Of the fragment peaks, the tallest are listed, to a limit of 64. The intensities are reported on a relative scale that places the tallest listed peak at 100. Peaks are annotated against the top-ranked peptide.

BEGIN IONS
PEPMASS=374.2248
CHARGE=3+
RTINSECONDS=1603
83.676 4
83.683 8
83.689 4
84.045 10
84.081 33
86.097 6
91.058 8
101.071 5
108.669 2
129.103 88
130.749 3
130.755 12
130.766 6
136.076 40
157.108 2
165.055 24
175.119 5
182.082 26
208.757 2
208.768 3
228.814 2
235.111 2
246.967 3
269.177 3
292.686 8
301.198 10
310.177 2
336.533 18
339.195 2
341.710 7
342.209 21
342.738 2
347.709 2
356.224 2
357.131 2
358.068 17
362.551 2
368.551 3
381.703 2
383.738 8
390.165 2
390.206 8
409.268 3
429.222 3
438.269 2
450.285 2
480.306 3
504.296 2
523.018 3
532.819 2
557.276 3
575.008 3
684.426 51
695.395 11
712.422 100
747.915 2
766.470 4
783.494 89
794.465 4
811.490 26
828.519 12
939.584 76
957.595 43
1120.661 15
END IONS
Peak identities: b6 712.42, a7 783.49, b8 939.58, a6 684.43, imm(Y) 136.08, imm(K-NH3) 84.08, y1 182.08, b7 811.49, parent 1120.66, b6-NH3 695.40, imm(Q-NH3) 84.05, b5(2+) 292.69, imm(L/I) 86.10, imm(Q) 101.07, b7-NH3 794.47, parent-NH3(3+) 368.55, b4-NH3 480.31, b3-NH3 409.27, y2 310.18, b6-H2O(2+) 347.71, b2(2+) 157.11
Top hit: RRIASQVKY
Probability correct: 0.99
Also possible: none close
PTMs: none; Molecular formula: C49H85N17O13; Calculated monoisotopic mass: 1119.6513 Da; Precursor mass error: +1.2 ppm; Bond coverage: 5 of 8; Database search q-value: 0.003; Source protein: von Willebrand factor (VWF, P04275); Precursor neutral mass: 1119.653 Da; Order not shown by the fragments: I3-S5

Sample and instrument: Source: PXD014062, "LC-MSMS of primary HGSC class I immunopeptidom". The sample comes from Homo sapiens. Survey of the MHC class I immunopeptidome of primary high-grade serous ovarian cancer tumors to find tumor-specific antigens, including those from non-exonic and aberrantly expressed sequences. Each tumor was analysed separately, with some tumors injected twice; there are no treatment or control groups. The sample: material: ovarian tumor tissue; clinical group: high-grade serous ovarian carcinoma; extract: MHC class I immunoprecipitated peptides (W6/32). No protease was added before measurement. For these measurements the instrument was Q Exactive HF.